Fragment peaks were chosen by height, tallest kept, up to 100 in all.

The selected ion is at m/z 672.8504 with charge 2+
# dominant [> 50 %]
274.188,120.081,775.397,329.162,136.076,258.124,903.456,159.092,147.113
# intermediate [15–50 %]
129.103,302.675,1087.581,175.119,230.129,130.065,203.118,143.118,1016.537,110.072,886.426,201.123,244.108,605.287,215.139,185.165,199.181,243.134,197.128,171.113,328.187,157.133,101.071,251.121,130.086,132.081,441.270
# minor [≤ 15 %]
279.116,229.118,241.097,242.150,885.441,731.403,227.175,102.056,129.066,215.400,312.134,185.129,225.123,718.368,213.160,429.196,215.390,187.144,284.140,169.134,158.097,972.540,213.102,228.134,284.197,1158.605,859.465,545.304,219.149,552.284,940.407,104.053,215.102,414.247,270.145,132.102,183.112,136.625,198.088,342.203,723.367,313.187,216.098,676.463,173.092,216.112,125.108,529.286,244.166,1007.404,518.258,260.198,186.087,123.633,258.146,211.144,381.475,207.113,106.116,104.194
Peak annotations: 101.071: Imm-Q, 102.056: Imm-E, 159.092: Imm-W, 175.119: y(1), 230.129: a(2), 258.124: b(2), 258.146: internal GIS, 274.188: y(2), 313.187: internal ALQ, 329.162: b(3), 518.258: y(4), 605.287: y(5), 718.368: y(6), 775.397: y(7), 885.441: y(8)-H2O, 886.426: y(8)-NH3, 903.456: y(8), 1016.537: y(9), 1087.581: y(10), 1158.605: y(11)
Leading candidate: WAALQGISEDVR, near certain
PTMs: none | Chemical formula: C59H93N17O19 | Monoisotopic mass: 1343.6834 Da | Precursor mass error: +2.1 ppm | Intensity explained: 39%

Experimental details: The sample: organism: mouse gut metagenome; material: faeces. Enzyme: trypsin. Peptides were fragmented with HCD and the spectra were recorded on Q Exactive HF.